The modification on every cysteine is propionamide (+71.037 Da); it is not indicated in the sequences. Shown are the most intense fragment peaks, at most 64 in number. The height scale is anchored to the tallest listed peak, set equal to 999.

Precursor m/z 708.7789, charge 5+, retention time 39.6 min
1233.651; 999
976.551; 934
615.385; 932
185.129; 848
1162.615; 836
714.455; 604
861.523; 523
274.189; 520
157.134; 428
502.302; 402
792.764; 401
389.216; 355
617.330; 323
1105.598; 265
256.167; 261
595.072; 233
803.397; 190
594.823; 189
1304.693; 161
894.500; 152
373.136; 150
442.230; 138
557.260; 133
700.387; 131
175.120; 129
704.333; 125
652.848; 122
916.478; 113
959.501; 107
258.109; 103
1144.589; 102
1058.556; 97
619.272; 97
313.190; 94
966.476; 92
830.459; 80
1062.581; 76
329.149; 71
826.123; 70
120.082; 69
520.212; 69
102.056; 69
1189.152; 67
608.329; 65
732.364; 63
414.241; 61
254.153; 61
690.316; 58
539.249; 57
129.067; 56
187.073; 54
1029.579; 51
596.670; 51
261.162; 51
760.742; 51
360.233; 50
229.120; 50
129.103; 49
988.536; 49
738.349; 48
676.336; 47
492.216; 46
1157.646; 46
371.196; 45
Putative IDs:
1. VTDFGAFVEVVPGVFGMPGKEGLVHISHLAHHR	tentative, 60%
Measured neutral mass: 3538.858 Da
Annotation:
1233.651; 999 <n/a>
976.551; 934 <n/a>
615.385; 932 <n/a>
185.129; 848 <n/a>
1162.615; 836 <n/a>
714.455; 604 <n/a>
861.523; 523 <n/a>
274.189; 520 <n/a>
157.134; 428 <n/a>
502.302; 402 <n/a>
792.764; 401 <y22^3>
389.216; 355 <n/a>
617.330; 323 <n/a>
1105.598; 265 <n/a>
256.167; 261 <n/a>
595.072; 233 <n/a>
803.397; 190 <n/a>
594.823; 189 <n/a>
1304.693; 161 <n/a>
894.500; 152 <y16^2>
373.136; 150 <n/a>
442.230; 138 <n/a>
557.260; 133 <n/a>
700.387; 131 <n/a>
175.120; 129 <y1>
704.333; 125 <n/a>
652.848; 122 <n/a>
916.478; 113 <n/a>
959.501; 107 <n/a>
258.109; 103 <n/a>
1144.589; 102 <n/a>
1058.556; 97 <n/a>
619.272; 97 <n/a>
313.190; 94 <n/a>
966.476; 92 <b9>
830.459; 80 <n/a>
1062.581; 76 <n/a>
329.149; 71 <n/a>
826.123; 70 <n/a>
120.082; 69 <imm F>
520.212; 69 <n/a>
102.056; 69 <imm E>
1189.152; 67 <n/a>
608.329; 65 <n/a>
732.364; 63 <n/a>
414.241; 61 <n/a>
254.153; 61 <n/a>
690.316; 58 <n/a>
539.249; 57 <n/a>
129.067; 56 <n/a>
187.073; 54 <n/a>
1029.579; 51 <n/a>
596.670; 51 <y16^3>
261.162; 51 <n/a>
760.742; 51 <n/a>
360.233; 50 <n/a>
229.120; 50 <n/a>
129.103; 49 <n/a>
988.536; 49 <y18^2>
738.349; 48 <b7>
676.336; 47 <n/a>
492.216; 46 <n/a>
1157.646; 46 <n/a>
371.196; 45 <n/a>
Probably mixed in: LAAGEDFVLLDVR, 2+, precursor 709.39. Ions: 185.13 is b2, 256.17 is b3, 274.19 is y2, 313.19 is b4, 389.22 is y3, 502.30 is y4, 557.26 is b6, 615.39 is y5, 704.33 is b7, 714.46 is y6, 803.40 is b8, 861.52 is y7, 976.55 is y8, 1029.58 is b10, 1105.60 is y9, 1162.62 is y10, 1304.69 is y12

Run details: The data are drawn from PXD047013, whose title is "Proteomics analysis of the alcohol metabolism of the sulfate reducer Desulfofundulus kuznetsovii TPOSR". The material is from Desulfofundulus sp. TPOSR. Proteins were digested with trypsin. These are HCD spectra acquired on Orbitrap Exploris 480.